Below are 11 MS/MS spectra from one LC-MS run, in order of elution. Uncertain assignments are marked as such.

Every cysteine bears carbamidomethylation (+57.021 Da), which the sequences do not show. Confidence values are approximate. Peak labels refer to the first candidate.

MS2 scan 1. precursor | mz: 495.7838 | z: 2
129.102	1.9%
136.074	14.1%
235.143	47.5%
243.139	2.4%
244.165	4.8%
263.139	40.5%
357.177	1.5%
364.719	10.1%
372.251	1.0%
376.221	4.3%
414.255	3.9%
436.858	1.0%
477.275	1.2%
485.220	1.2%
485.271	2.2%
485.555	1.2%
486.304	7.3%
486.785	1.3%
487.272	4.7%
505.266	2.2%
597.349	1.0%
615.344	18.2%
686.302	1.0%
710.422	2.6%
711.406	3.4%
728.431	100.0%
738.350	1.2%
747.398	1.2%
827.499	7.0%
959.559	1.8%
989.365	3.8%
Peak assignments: 728.431 = y6 | 235.143 = a2 | 263.139 = b2 | 615.344 = y5 | 136.074 = imm(Y) | 364.719 = y6 2+ | 486.304 = y4 | 827.499 = y7 | 244.165 = y2 | 487.272 = precursor-NH3 2+ | 376.221 = b3 | 414.255 = y7 2+ | 711.406 = y6-NH3 | 710.422 = y6-H2O | 505.266 = b4 | 485.271 = internal LENK | 129.102 = y1-H2O | 357.177 = internal LEN | 486.785 = precursor-H2O 2+ | 747.398 = b6 | 477.275 = a4
Shortlist:
1) YVLENKPK (confidence 0.85)
2) something else (confidence 0.15)
Modifications: none
Residues whose order the peaks leave open: N5-K6, P7-K8

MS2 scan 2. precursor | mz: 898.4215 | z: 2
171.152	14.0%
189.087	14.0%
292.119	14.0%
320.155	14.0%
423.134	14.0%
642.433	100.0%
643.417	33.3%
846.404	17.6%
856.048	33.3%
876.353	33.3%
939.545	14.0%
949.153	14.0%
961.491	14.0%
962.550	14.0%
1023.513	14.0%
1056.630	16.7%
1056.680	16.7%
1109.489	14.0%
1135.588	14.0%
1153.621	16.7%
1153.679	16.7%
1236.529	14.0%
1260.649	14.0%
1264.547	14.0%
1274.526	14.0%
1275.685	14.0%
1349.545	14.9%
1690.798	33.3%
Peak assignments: no assignments
Shortlist: unidentified

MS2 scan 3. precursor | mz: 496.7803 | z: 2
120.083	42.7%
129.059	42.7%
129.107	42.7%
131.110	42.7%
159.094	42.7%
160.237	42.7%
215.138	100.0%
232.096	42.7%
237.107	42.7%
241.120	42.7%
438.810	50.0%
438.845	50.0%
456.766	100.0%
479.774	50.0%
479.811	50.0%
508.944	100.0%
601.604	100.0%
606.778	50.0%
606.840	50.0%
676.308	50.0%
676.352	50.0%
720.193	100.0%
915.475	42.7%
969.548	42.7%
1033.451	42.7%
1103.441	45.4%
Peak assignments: no assignments
Shortlist: no confident match

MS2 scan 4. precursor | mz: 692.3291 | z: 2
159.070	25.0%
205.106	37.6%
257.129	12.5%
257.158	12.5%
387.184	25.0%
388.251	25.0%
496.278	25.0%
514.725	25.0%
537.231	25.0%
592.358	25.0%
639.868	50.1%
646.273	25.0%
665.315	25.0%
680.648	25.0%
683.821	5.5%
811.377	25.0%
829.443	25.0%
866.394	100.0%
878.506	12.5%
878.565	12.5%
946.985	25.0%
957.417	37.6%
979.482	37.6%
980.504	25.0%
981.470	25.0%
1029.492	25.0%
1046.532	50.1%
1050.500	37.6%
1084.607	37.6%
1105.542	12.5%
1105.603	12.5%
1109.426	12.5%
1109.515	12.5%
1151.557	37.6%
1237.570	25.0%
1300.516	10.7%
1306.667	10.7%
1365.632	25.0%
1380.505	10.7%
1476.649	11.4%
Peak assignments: 866.394 = y7 | 979.482 = y8 | 1050.500 = y9 | 1151.557 = y10 | 537.231 = y4 | 683.821 = precursor-NH3 2+
Shortlist:
1) MTTALDLTTCEK (confidence 0.85)
2) something else (confidence 0.15)
Modifications: only the fixed ones
Residues whose order the peaks leave open: M1-T2, D6-T8, T9-K12

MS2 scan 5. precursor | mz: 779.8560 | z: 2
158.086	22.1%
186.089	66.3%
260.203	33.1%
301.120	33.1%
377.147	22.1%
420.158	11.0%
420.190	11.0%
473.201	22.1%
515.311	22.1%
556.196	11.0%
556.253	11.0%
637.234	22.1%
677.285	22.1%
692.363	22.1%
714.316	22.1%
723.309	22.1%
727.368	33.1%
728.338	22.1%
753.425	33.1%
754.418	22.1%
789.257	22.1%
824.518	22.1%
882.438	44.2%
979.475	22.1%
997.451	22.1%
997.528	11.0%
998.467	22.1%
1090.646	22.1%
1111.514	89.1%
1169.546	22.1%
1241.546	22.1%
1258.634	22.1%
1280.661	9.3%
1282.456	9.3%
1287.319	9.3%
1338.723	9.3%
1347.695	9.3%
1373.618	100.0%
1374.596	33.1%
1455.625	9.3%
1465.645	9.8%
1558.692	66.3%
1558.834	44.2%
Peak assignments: 1373.618 = y12 | 1111.514 = y10 | 186.089 = b2 | 1558.692 = precursor | 753.425 = y7 | 377.147 = internal DFN | 714.316 = y13-NH3 2+ | 789.257 = b7-NH3 | 979.475 = y9-H2O | 1241.546 = y11-NH3
Shortlist:
1) NADFNDETSSAFIK (confidence 0.50)
2) something else (confidence 0.50)

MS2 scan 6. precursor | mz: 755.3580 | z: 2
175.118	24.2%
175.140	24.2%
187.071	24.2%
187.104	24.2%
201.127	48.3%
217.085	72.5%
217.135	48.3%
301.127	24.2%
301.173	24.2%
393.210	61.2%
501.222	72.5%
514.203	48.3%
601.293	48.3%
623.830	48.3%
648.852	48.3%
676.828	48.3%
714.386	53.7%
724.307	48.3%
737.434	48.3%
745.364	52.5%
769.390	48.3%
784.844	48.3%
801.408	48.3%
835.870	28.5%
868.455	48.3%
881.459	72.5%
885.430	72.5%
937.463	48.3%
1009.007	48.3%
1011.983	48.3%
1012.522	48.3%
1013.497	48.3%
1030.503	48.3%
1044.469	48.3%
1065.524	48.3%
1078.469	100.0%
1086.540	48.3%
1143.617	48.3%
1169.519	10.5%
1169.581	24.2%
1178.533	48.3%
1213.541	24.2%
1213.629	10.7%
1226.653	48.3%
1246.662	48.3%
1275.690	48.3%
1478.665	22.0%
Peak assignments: no assignments
Shortlist: unidentified

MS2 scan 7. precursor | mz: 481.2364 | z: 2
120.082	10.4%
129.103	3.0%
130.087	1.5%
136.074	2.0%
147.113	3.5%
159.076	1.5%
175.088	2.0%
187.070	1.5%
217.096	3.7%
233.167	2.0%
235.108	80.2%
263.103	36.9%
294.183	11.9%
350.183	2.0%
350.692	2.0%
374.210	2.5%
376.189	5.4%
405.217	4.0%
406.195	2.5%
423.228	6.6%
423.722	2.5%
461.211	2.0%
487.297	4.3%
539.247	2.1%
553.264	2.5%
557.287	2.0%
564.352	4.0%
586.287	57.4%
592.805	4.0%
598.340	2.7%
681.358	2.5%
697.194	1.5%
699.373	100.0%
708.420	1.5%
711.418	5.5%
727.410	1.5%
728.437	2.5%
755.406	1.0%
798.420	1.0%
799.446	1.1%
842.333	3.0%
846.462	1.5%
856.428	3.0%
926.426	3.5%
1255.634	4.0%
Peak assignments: 699.373 = y5 | 235.108 = a2 | 586.287 = y4 | 263.103 = b2 | 294.183 = y2 | 120.082 = imm(F) | 423.228 = y3 | 376.189 = b3 | 405.217 = y3-H2O | 147.113 = y1 | 129.103 = y1-H2O | 406.195 = y3-NH3 | 423.722 = y6 2+ | 553.264 = internal FLYE | 681.358 = y5-H2O | 539.247 = b4 | 136.074 = imm(Y) | 350.183 = y5 2+ | 130.087 = y1-NH3
Shortlist:
1) DFLYEFK (confidence 0.95)
Modifications: none
Residues whose order the peaks leave open: none

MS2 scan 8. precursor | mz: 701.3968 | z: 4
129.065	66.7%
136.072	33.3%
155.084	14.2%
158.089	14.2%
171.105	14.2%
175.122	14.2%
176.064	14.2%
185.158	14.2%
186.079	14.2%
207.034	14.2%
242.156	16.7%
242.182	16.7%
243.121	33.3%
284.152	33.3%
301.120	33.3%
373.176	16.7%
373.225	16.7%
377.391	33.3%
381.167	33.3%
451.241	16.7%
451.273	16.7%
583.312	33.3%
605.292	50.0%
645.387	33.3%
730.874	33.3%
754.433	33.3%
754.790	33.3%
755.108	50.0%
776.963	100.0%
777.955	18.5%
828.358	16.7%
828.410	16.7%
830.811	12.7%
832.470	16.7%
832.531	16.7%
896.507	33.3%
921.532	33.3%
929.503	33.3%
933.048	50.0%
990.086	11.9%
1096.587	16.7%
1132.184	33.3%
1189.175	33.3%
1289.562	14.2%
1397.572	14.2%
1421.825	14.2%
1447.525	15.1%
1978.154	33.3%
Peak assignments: 129.065 = b2 | 933.048 = y16 2+ | 136.072 = imm(Y) | 645.387 = y6 | 754.433 = y20 3+ | 921.532 = y8 | 1978.154 = y17 | 158.089 = a3
Shortlist:
1) GAGGALDPSVLAQIPLRQHIYANILSK (confidence 0.85)
2) something else (confidence 0.15)
Modifications: none
Residues whose order the peaks leave open: G1-A2, G3-D7, P8-V10, A12-H19, I20-Y21, A22-K27

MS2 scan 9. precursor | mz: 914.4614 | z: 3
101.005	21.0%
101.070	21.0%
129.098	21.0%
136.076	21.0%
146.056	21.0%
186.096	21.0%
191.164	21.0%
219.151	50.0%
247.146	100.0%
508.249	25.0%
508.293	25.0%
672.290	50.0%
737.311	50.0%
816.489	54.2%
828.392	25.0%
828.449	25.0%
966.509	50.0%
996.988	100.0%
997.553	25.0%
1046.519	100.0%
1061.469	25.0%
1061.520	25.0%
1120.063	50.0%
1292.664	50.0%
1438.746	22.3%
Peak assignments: 247.146 = b2 | 996.988 = y16 2+ | 1046.519 = y17 2+ | 219.151 = a2 | 966.509 = y7 | 1120.063 = y18 2+ | 828.449 = b8-H2O | 136.076 = imm(Y)
Shortlist:
1) FVAANFVPNDLSEEELWNVTYKR (confidence 0.60)
2) something else (confidence 0.40)

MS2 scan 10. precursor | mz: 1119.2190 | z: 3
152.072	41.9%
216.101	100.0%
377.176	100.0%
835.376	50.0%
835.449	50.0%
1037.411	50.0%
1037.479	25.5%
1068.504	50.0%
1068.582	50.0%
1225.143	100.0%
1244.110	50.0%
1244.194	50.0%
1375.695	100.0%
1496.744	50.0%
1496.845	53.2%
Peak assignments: 216.101 = b2 | 1225.143 = y24 2+ | 1375.695 = y27 2+ | 1496.845 = y16
Shortlist:
1) SQNFEGPFSIITYCNTGSLATSGHGTALGIVR (confidence 0.60)
2) something else (confidence 0.40)

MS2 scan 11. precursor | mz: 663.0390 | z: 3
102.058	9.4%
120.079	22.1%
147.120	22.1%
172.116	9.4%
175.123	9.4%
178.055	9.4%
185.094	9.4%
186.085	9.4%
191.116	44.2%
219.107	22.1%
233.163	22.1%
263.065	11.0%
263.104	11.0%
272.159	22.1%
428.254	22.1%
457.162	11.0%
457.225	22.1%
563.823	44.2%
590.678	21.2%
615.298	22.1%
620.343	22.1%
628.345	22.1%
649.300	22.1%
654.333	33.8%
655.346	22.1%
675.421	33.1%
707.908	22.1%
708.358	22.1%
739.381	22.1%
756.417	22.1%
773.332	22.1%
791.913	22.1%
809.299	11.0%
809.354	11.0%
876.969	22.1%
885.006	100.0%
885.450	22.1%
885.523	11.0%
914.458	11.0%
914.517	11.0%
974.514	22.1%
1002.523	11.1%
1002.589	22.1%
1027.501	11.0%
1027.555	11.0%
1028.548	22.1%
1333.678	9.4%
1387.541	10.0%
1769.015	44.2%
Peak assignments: 885.006 = y17 2+ | 191.116 = a2 | 1769.015 = y17 | 675.421 = y6 | 1002.589 = y9 | 120.079 = imm(F) | 707.908 = y13 2+
Shortlist:
1) AFPSGIDIAINNVGMVLKK (confidence 0.60)
2) something else (confidence 0.40)

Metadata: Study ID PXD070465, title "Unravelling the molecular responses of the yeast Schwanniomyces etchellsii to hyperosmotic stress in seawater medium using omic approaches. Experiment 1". Cells lysed, protein cleaned on 1D SDS-PAGE gel, trypsin digestion; nanoLC C18, 45 min gradient, TripleTOF 6600plus in SWATH mode, spectral library from gel slices. Sample conditions: organism: Schwanniomyces etchellsii; strain: CECT 11406; material: yeast cells. Enzymatic digestion was performed using trypsin. For these measurements the instrument was TripleTOF 6600+.